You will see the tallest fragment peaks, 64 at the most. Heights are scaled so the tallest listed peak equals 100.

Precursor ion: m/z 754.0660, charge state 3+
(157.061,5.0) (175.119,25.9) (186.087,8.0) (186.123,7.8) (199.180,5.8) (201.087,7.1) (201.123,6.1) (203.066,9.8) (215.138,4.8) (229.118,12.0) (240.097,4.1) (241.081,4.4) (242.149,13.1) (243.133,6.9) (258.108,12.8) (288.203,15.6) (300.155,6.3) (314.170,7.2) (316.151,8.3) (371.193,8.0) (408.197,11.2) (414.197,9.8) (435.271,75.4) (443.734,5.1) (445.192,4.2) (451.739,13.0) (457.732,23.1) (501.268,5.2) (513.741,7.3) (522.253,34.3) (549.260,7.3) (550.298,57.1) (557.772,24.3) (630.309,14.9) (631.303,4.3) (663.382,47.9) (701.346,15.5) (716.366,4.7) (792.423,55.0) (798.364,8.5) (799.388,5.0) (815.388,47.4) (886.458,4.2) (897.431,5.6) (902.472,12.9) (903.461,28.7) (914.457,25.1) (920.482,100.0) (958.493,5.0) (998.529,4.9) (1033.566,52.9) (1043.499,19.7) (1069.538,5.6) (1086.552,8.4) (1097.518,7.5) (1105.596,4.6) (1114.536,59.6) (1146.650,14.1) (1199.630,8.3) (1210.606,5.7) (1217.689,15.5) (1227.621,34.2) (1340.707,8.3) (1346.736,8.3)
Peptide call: [+57.0215]-KSDLEANVEALIQEIDFLR - tentative; else K[+57.0215]SDLEANVEALIQEIDFLR - speculative
Fragment matches, assuming the first: 175.119 -> y1 | 186.087 -> int AN | 186.123 -> b1 | 201.087 -> int EA | 201.123 -> int DL-28 | 203.066 -> int SD | 215.138 -> int LE-28 | 229.118 -> int DL | 240.097 -> int QE-18 | 242.149 -> int IQ | 243.133 -> int LE | 258.108 -> int QE | 288.203 -> y2 | 300.155 -> int VEA | 314.170 -> int LEA | 316.151 -> int SDL | 371.193 -> int IQE | 408.197 -> b7^2 | 414.197 -> int EANV | 435.271 -> y3 | 445.192 -> int SDLE | 451.739 -> y7-18^2 | 457.732 -> b8^2 | 501.268 -> b4 | 513.741 -> b9-17^2 | 522.253 -> b9^2 | 549.260 -> b10-17^2 | 550.298 -> y4 | 557.772 -> b10^2 | 630.309 -> b5 | 663.382 -> y5 | 701.346 -> b6 | 792.423 -> y6 | 798.364 -> b7-17 | 815.388 -> b7 | 886.458 -> a8 | 897.431 -> b8-17 | 902.472 -> y7-18 | 903.461 -> y7-17 | 914.457 -> b8 | 920.482 -> y7 | 1033.566 -> y8 | 1043.499 -> b9 | 1097.518 -> b10-17 | 1114.536 -> b10 | 1146.650 -> y9 | 1199.630 -> a11 | 1217.689 -> y10 | 1227.621 -> b11 | 1340.707 -> b12 | 1346.736 -> y11

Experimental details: Source species: Homo sapiens. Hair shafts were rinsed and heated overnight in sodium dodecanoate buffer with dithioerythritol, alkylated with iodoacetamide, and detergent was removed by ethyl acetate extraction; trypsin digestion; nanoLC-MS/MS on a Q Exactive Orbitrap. Peptides were generated by digestion with trypsin. Data were collected with HCD fragmentation on Q Exactive.